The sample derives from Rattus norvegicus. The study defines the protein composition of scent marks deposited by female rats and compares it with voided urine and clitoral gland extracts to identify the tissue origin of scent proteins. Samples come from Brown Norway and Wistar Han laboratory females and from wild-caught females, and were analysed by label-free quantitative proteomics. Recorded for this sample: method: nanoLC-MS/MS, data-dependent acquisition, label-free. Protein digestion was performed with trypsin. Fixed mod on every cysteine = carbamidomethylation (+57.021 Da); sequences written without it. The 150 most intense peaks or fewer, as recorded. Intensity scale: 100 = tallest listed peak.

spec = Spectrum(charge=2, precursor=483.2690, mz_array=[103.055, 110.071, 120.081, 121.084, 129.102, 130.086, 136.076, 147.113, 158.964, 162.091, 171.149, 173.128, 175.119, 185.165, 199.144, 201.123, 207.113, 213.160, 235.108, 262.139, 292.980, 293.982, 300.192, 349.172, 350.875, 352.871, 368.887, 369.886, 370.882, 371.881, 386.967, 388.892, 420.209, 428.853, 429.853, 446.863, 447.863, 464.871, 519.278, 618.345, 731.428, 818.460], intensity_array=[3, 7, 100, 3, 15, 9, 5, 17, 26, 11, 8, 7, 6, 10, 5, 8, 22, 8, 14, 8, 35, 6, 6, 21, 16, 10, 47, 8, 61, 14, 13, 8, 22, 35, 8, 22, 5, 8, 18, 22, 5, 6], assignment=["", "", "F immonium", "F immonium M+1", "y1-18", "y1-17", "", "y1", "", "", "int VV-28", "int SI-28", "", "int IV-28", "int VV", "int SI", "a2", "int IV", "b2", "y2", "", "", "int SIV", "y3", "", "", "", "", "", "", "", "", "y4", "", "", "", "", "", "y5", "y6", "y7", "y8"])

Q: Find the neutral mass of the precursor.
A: M = (m/z − 1.00728) × 2 = 964.523 Da.

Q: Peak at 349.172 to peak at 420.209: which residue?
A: Gap 71.037: alanine (A), residue mass 71.037.

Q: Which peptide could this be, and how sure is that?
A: {"FSIVVASDK": 0.99}

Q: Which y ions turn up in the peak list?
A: y1, y2, y3, y4, y5, y6, y7 and y8.